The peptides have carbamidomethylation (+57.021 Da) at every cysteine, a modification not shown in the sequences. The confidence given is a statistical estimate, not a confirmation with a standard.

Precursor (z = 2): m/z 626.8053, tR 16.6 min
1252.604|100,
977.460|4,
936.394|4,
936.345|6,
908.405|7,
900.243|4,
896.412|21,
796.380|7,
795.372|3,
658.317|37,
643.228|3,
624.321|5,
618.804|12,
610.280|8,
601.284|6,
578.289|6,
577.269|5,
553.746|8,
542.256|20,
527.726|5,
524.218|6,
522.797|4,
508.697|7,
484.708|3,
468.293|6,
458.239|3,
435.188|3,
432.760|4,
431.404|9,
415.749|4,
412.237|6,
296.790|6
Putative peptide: VAWTHGNNPEK
Chance of being right: 0.99
Calculated monoisotopic mass: 1251.5996 Da
Intensity explained: 56%
Source protein: Small ribosomal subunit protein bS16 (rpsP, B8GVS9)
Protein positions: 82-92
Peptide ends: one end was not made by the enzyme
Stretches of unproven order: A2-W3, N7-P9
Assignments:
1252.604|100 precursor,
977.460|4 b9,
936.394|4 none,
936.345|6 none,
908.405|7 none,
900.243|4 none,
896.412|21 y8,
796.380|7 none,
795.372|3 y7,
658.317|37 y6,
643.228|3 none,
624.321|5 none,
618.804|12 none,
610.280|8 none,
601.284|6 y5,
578.289|6 none,
577.269|5 y10²⁺,
553.746|8 b10²⁺,
542.256|20 none,
527.726|5 none,
524.218|6 none,
522.797|4 none,
508.697|7 none,
484.708|3 none,
468.293|6 none,
458.239|3 b4,
435.188|3 none,
432.760|4 none,
431.404|9 none,
415.749|4 none,
412.237|6 none,
296.790|6 none

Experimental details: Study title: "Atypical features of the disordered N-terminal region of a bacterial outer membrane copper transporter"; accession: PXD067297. This sample is of Caulobacter vibrioides NA1000 origin. Proteolysis was carried out with trypsin. MS/MS acquired on timsTOF Pro.